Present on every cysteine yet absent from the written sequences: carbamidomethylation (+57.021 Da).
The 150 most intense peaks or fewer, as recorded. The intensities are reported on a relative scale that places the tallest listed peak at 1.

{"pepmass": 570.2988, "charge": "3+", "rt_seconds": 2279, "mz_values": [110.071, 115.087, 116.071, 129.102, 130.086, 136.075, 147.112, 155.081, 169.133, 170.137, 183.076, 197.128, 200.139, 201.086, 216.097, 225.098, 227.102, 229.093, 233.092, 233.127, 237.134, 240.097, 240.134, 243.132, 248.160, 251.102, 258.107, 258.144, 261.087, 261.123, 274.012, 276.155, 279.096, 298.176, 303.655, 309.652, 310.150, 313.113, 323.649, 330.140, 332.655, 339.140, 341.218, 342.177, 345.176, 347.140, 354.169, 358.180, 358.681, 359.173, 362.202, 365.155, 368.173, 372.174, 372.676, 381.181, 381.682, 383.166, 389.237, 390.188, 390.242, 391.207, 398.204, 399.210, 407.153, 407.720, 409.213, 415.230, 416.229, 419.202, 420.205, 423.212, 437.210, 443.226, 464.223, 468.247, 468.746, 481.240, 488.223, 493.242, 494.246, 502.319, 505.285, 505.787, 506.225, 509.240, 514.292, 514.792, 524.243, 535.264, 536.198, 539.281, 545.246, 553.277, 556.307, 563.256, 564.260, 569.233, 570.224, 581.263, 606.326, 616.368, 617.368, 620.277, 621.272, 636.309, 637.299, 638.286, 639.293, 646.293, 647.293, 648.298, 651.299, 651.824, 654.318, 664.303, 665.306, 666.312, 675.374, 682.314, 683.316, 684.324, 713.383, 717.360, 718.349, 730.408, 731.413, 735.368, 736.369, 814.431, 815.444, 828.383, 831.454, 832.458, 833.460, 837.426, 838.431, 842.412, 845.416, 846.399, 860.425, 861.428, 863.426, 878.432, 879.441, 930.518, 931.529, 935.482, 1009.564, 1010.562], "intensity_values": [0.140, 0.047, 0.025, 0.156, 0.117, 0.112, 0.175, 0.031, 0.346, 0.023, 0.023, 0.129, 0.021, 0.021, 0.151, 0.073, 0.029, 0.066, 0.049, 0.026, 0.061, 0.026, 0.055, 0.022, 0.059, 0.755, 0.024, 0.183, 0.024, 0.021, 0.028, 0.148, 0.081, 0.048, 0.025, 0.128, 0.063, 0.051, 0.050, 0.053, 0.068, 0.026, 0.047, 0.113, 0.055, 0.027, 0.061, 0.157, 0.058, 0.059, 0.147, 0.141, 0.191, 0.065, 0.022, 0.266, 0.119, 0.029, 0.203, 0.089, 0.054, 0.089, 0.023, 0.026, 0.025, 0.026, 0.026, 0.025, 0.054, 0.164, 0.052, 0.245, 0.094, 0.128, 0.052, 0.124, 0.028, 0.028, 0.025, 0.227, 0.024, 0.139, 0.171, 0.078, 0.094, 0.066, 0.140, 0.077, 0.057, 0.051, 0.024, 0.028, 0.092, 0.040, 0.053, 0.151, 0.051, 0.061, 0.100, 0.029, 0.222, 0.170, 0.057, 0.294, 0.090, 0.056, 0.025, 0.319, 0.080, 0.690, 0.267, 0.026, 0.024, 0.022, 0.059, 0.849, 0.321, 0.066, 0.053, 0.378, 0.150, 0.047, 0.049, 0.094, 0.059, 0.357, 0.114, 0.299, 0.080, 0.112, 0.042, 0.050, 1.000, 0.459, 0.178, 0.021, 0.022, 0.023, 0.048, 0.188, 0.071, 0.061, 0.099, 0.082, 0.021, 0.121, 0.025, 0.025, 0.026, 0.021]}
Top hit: EAVHSGTPVTNNLLEK, 99%
Modifications: none
Molecular formula: C73H121N21O26
Error: -2.7 ppm
Cleavages seen: 13 of 15
Protein: Sperm acrosome-associated protein 9 (SPACA9, Q96E40)
Location: 84-99
Taxon: Homo sapiens
Neutral mass: 1707.875 Da
Peaks accounted for: 147.11: y1 | 276.16: y2 | 389.24: y3 | 502.32: y4 | 616.37: y5 | 730.41: y6 | 831.45: y7 | 416.23: y7^2 | 930.52: y8 | 514.29: y9^2 | 201.09: b2 | 437.21: b4 | 524.24: b5 | 581.26: b6 | 682.31: b7 | 390.19: b8^2 | 878.43: b9 | 717.36: b14^2 | 129.10: y1-18 | 130.09: y1-17 | 258.14: y2-18 | 713.38: y6-17 | 814.43: y7-17 | 407.72: y7-17^2 | 1009.56: y9-18 | 505.29: y9-18^2 | 556.31: y10-17^2 | 183.08: b2-18 | 419.20: b4-18 | 506.23: b5-18 | 563.26: b6-18 | 664.30: b7-18 | 332.66: b7-18^2 | 381.18: b8-18^2 | 860.43: b9-18 | 481.24: b10-18^2 | 651.82: b13-18^2 | 654.32: a7 | 169.13: int. PV-28 | 197.13: int. PV | 216.10: int. TN | 225.10: int. HS | 229.09: int. NN | 237.13: int. VH | 243.13: int. LE | 298.18: int. TPV | 330.14: int. TNN | 341.22: int. NLL | 342.18: int. NNL | 383.17: int. HSGT | 443.23: int. TNNL | 110.07: immonium H | 170.14: int. PV-28 13C | 381.68: b8-18^2 13C | 390.24: y3 13C | 420.21: b4-18 13C | 505.79: y9-18^2 13C | 514.79: y9^2 13C | 564.26: b6-18 13C | 617.37: y5 13C | 665.31: b7-18 13C | 666.31: b7-18 13C2 | 683.32: b7 13C | 684.32: b7 13C2 | 731.41: y6 13C | 832.46: y7 13C | 833.46: y7 13C2 | 861.43: b9-18 13C | 879.44: b9 13C | 931.53: y8 13C | 1010.56: y9-18 13C

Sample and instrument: Sample from Homo sapiens. The method of fragmentation was HCD.